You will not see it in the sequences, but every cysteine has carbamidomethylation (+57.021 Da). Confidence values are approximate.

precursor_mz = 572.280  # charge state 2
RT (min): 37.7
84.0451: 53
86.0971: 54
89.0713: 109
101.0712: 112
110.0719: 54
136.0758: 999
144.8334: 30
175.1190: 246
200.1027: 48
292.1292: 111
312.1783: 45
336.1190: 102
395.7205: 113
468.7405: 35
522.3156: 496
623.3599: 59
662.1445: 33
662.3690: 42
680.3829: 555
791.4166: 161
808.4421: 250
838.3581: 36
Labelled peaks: y1 = 175.1190, y2 = 312.1783, y4 = 522.3156, y5 = 623.3599, y6 = 680.3829, y7 = 808.4421, b3 = 336.1190, y6-H2O = 662.3690, y7-NH3 = 791.4166, y7-H2O²⁺ = 395.7205, internal-YQ = 292.1292, immonium Q-NH3 = 84.0451, immonium L/I = 86.0971, immonium Q = 101.0712, immonium H = 110.0719, immonium Y = 136.0758
Candidate sequences:
#1 DGYQGTPLHR - secure
Elemental formula: C49H74N16O16; Order taken from the database: D1-Y3, P7-L8

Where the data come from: The analysed material came from Chlamydomonas reinhardtii. The sample: material: soluble secretome of mating gametes; extract: SDS-PAGE gel slice, tryptic digest. The digesting enzyme was trypsin. Data were collected on Orbitrap Fusion.